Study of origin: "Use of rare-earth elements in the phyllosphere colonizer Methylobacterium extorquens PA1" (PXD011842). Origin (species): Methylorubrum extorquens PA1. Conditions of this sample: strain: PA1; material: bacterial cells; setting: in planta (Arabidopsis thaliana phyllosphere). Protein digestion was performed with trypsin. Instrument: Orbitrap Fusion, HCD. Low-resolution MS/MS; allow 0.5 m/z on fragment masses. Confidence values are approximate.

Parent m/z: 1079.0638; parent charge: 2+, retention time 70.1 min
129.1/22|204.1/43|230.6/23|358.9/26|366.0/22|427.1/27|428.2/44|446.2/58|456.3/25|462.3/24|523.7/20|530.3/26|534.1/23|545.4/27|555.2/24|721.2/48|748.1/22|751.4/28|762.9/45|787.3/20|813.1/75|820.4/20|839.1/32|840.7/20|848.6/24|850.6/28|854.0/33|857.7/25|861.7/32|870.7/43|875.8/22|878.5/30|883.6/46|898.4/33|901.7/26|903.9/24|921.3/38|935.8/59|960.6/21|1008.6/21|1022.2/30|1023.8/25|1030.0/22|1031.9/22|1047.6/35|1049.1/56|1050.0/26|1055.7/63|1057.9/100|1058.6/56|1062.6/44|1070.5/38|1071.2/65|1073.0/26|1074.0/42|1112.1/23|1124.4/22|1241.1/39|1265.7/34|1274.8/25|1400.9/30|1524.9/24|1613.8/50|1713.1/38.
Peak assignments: 129.1 = y_1-H2O; 446.2 = y_4; 462.3 = b_4; 545.4 = y_5; 762.9 = y_14^2; 813.1 = y_15^2; 848.6 = y_16^2; 870.7 = y_8; 1022.2 = y_19^2; 1070.5 = precursor-H2O^2; 1400.9 = b_13
Assignment: (carb)-AYAIATPERSPSLPDVPTTK
Conf.: 0.35
Measured neutral mass: 2156.113 Da